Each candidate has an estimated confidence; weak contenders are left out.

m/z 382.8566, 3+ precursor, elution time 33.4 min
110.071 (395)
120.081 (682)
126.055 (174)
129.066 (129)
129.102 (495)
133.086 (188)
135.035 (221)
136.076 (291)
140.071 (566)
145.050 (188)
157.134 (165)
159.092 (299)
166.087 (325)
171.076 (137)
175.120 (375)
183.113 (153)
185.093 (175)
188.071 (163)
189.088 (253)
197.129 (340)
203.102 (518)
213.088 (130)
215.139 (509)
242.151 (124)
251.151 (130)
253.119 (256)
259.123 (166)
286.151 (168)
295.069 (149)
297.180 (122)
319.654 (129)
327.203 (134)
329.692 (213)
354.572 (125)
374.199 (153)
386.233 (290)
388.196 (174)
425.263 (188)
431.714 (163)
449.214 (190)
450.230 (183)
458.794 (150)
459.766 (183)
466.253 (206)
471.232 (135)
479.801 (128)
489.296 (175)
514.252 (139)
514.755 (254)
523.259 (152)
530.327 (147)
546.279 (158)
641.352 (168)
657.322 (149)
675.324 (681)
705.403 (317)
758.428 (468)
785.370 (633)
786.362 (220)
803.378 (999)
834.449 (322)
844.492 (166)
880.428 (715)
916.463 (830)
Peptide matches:
#1 TEIQERHSF: 99%
PTMs: none; Theoretical neutral mass: 1145.5465 Da; Bonds covered: 7 of 8; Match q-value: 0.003; Protein match: Nesprin-2 (SYNE2, Q8WXH0); Protein positions: 3580-3588; Taxon: Homo sapiens; Order taken from the database: R6-H7
Peak identities:
ion	m/z
Imm-H	110.071
Imm-F	120.081
y1	166.087
a2	203.102
b2-H2O	213.088
y2	253.119
y8-H2O^2+	514.252
y8^2+	523.259
y4	546.279
y5	675.324
y6-H2O	785.370
y6-NH3	786.362
y6	803.378
y7	916.463

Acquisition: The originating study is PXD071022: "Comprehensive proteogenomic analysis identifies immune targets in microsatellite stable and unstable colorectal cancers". Organism of origin: Homo sapiens. Experimental condition: material: primary tumor tissue (colon); clinical group: colorectal adenocarcinoma; extract: HLA class I peptides (W6/32 immunoprecipitation). Enzyme field: none; sample not digested. Acquired on Orbitrap Ascend.